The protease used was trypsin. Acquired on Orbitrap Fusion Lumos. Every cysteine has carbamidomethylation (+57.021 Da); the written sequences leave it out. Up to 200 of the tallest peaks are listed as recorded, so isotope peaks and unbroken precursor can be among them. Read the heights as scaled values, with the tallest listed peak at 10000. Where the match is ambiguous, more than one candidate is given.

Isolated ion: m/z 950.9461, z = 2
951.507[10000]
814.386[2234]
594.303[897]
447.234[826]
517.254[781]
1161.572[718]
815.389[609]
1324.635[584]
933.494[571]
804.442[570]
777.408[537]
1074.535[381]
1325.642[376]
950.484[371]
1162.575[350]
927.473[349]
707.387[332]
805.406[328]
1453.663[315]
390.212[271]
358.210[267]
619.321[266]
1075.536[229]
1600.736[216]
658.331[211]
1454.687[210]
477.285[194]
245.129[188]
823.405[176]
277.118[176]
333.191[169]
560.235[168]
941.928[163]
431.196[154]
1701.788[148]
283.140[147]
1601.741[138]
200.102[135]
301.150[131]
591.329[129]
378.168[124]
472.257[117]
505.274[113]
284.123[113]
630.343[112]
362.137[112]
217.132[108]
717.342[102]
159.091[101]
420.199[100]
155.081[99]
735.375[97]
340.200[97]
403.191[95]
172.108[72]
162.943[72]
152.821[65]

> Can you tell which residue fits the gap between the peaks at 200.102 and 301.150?
The spacing of 101.048 matches threonine (T), whose residue mass is 101.048.

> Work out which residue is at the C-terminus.
The residue is arginine (R).

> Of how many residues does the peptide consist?
It has 17 residues.

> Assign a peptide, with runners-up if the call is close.
QATFEYSFIPAEPMGGR [0.99]

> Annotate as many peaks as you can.
172.108 (a2) | 200.102 (b2) | 277.118 (int. FE) | 283.140 (b3-H2O) | 284.123 (b3-NH3) | 301.150 (b3) | 358.210 (int. FIP) | 378.168 (int. TFE) | 420.199 (y4) | 431.196 (b4-NH3) | 517.254 (y5) | 560.235 (b5-NH3) | 717.342 (y7) | 814.386 (y8) | 815.389 (y8 13C) | 927.473 (y9) | 941.928 (parent-H2O(2+)) | 1074.535 (y10) | 1075.536 (y10 13C) | 1161.572 (y11) | 1162.575 (y11 13C) | 1324.635 (y12) | 1325.642 (y12 13C) | 1453.663 (y13) | 1600.736 (y14) | 1601.741 (y14 13C) | 1701.788 (y15)

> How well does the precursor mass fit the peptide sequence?
m/z calculated: 950.9485. Resulting error: -2.6 ppm.